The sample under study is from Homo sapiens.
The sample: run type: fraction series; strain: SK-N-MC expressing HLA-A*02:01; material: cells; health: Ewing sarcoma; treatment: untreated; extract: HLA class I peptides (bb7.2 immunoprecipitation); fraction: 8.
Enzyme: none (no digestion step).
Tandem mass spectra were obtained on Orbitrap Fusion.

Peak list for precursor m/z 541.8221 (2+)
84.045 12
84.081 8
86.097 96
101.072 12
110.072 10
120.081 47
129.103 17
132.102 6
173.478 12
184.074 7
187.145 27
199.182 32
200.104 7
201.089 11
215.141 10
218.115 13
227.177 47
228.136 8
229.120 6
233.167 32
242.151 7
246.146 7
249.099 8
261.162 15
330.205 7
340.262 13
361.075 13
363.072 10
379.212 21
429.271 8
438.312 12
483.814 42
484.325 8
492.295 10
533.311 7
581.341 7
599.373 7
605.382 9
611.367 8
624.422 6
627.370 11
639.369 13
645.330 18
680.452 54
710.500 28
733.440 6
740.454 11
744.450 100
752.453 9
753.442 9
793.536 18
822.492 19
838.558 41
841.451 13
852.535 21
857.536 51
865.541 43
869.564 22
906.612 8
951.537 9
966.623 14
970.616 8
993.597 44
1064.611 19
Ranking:
  FLIQHLLQA: 99%
Mods: none
Theoretical neutral mass: 1081.6284 Da
Precursor error: +1.1 ppm
Matched intensity: 35%
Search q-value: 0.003
Source protein: Proline-rich protein 12 (PRR12, Q9ULL5)
Taxon: Homo sapiens
Residues whose order the peaks leave open: F1-L2, I3-Q4
Annotation:
ion	m/z
immonium Q-NH3	84.045
immonium L/I	86.097
immonium Q	101.072
immonium H	110.072
immonium F	120.081
y2-H2O	200.104
y2-NH3	201.089
y2	218.115
a2	233.167
b2	261.162
int(IQH)	379.212
int(LIQH)	492.295
p-NH3 2+	533.311
y5	581.341
b5	639.369
b6	752.453
y7	822.492
b7	865.541
b8	993.597